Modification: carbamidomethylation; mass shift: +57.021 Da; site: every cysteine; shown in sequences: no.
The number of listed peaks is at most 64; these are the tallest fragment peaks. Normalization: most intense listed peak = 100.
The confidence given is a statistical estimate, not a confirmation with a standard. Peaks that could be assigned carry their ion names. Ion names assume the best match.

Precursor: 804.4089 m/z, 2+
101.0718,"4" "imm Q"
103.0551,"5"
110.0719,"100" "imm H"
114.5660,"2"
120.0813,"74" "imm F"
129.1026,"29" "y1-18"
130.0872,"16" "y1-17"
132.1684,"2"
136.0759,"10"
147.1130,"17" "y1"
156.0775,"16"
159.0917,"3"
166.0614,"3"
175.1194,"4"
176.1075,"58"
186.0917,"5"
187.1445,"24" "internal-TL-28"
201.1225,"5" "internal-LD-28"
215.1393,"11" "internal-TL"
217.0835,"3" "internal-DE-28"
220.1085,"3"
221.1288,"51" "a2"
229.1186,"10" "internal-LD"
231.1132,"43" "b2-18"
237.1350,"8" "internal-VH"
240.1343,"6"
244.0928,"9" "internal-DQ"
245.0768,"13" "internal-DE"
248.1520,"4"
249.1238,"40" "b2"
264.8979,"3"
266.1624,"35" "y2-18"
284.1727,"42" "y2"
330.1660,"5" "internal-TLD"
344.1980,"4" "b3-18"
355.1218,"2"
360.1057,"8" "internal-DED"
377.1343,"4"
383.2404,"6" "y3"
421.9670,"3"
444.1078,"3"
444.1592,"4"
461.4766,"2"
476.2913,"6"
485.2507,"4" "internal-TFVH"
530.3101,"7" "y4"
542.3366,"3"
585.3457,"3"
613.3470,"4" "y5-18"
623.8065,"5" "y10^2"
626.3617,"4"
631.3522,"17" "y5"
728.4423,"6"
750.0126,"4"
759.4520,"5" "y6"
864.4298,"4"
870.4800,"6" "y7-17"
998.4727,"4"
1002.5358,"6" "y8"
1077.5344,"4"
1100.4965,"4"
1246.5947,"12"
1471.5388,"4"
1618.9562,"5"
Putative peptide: FTLDEDQKTFVHK (99%)
Chemical formula: C73H110N18O23 | Matched intensity: 75% | Bonds covered: 9 of 12 | Stretches of unproven order: F1-T2, D4-E5, D6-Q7

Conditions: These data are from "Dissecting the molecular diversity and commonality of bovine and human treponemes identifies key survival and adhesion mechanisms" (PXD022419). Sample details: material: cell pellet. Digest: trypsin. Note that the instrument was Q Exactive.